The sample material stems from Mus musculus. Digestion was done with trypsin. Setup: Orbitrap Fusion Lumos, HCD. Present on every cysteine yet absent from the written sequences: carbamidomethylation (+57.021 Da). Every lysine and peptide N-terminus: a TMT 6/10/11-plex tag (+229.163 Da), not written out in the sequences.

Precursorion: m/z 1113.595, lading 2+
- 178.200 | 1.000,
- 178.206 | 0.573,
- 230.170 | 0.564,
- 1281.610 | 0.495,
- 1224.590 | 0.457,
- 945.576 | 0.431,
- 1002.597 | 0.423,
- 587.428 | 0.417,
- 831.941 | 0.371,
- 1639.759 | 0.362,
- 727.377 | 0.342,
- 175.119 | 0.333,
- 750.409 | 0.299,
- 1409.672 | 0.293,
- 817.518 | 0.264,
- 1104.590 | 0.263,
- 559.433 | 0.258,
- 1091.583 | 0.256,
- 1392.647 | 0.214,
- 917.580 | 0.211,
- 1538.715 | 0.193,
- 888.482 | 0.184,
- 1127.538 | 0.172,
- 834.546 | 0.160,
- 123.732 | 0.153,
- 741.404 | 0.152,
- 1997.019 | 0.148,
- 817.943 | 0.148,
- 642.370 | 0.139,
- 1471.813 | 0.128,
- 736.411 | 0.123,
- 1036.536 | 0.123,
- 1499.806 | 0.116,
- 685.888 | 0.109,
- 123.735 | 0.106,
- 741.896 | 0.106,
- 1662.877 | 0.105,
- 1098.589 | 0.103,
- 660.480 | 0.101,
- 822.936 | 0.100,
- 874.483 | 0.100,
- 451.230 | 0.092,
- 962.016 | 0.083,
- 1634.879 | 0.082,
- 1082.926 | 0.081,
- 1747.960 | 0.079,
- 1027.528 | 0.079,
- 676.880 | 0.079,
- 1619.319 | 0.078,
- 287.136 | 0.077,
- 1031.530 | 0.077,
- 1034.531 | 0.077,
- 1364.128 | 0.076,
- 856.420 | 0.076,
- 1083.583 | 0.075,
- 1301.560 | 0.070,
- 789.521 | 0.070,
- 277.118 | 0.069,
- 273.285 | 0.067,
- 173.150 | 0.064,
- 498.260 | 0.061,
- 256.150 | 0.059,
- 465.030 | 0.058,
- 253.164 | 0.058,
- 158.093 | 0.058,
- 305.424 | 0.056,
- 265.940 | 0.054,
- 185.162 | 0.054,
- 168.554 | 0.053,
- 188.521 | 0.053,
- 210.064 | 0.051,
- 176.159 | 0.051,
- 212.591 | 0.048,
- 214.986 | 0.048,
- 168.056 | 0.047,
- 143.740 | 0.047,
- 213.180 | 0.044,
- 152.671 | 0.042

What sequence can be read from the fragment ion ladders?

Taking the precursor at m/z 1113.595 with its charge of 2+, we get a neutral mass of 2225.175 Da.

Reading from the C-terminal end, the y series starts at water plus a proton (19.018):
y1 175.119: +156.101 = R
y3 451.230: +276.111 = a gap (could be E + F, in either order)
y5 727.377: +276.147 = a gap (could be L/I + Y, in either order)
y6 856.420: +129.043 = E
y ion 1127.538: +271.118 = a gap (could be D + R, in either order)
y ion 1224.590: +97.052 = P
y ion 1281.610: +57.020 = G
y ion 1409.672: +128.062 = Q
y ion 1538.715: +129.043 = E
y ion 1639.759: +101.044 = T
What remains between the final y ion and the whole peptide (MH+)? 586.42 = K(+229.16) with the terminal +229.16

b ions read from the N-terminal end; the starting point is a proton (1.007):
b1 587.428: +586.421 = K(+229.16) with the terminal +229.16
b3 817.518: +230.090 = a gap (could be E + T, or M + V, in either order)
b4 945.576: +128.058 = Q
b5 1002.597: +57.021 = G
b ion 1499.806: +497.209 = a stretch that the mass alone does not identify
b ion 1662.877: +163.071 = Y

The complement of y 451.230 lies 113.08 from b 1662.877: L/I

The steps fix KTEQGP<gap 271.118>EYL<gap 276.111>R, where a mass stands for residues that they leave open. L stands for leucine or isoleucine, which have the same mass.

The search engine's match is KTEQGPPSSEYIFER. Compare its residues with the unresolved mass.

271.118 = PSS (calculated 271.117)
276.111 = FE (calculated 276.111)
The whole peptide comes to 2225.173 Da, against 2225.175 measured.

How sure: firm
Assigned peaks: {"158.093": "y1-NH3", "175.119": "y1", "230.170": "whole tag", "277.118": "int(FE)", "287.136": "y2-NH3", "451.230": "y3", "559.433": "a1", "587.428": "b1", "642.370": "b8²⁺", "660.480": "a2", "676.880": "b9-H2O²⁺", "685.888": "b9²⁺", "727.377": "y5", "741.404": "b10-H2O²⁺", "741.896": "b10-NH3²⁺", "750.409": "b10²⁺", "789.521": "a3", "817.518": "b3", "822.936": "b11-H2O²⁺", "831.941": "b11²⁺", "856.420": "y6", "888.482": "b12²⁺", "917.580": "a4", "945.576": "b4", "962.016": "b13²⁺", "1002.597": "b5", "1104.590": "prec-H2O²⁺", "1127.538": "y9", "1224.590": "y10", "1281.610": "y11", "1392.647": "y12-NH3", "1409.672": "y12", "1471.813": "a10", "1499.806": "b10", "1538.715": "y13", "1634.879": "a11", "1639.759": "y14", "1662.877": "b11"}